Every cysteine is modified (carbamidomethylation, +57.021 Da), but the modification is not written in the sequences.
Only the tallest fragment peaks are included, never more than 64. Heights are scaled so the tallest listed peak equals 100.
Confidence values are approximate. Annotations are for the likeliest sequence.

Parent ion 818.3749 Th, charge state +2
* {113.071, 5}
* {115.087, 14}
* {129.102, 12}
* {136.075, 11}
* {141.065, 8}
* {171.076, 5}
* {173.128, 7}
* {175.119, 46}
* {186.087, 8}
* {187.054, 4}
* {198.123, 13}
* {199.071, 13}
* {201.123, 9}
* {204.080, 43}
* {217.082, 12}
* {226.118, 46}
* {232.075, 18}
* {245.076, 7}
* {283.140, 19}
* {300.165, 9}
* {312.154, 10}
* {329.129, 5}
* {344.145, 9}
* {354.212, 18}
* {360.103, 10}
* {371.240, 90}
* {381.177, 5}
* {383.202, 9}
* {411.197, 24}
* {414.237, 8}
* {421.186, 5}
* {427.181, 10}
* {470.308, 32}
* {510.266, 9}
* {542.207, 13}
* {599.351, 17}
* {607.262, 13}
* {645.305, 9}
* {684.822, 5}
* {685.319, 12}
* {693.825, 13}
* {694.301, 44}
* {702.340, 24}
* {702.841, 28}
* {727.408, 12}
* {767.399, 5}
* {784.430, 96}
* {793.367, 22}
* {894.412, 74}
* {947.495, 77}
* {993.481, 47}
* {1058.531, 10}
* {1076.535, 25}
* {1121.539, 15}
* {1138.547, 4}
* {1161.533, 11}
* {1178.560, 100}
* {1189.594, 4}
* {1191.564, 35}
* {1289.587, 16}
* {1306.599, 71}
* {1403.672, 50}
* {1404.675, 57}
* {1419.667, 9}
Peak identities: y1 +R 175.12; y3 +PV 371.24; y4 +V 470.31; y5 +E 599.35; y6 +Q 727.41; y7 +G 784.43; y8 +Y 947.50; y9 +E 1076.54; y10 +D 1191.56; y11 +D 1306.60; y12 +L 1419.67; b2 +ES 217.08; y3-NH3 354.21; y7-NH3 767.40; y9-H2O 1058.53; b2-H2O 199.07; b3-H2O 312.15; b4-H2O 427.18; b5-H2O 542.21; int. SL-CO 173.13; int. GQ 186.09; int. SL 201.12; int. DE 245.08; int. LDD 344.15; int. DDE 360.10; Imm-Y 136.08
Candidates, best first:
* ESLDDEYGQEVPVR 99%
Molecular formula: C69H106N18O28
Calculated monoisotopic mass: 1634.7424 Da
Precursor mass error: -4.4 ppm
Explained intensity: 45%
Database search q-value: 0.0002
Precursor neutral mass: 1634.735 Da
Order not fixed by the main ion series: E1-S2, P12-V13

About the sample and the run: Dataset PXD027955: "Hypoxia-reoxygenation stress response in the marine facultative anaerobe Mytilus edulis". The biological source of the sample is Mytilus edulis. Experimental condition: material: digestive gland mitochondria; extract: phosphoprotein enrichment; treatment: hypoxia-reoxygenation (10 min anoxia, 15 min reoxygenation). Digestion protease: trypsin. These spectra were measured on Q Exactive.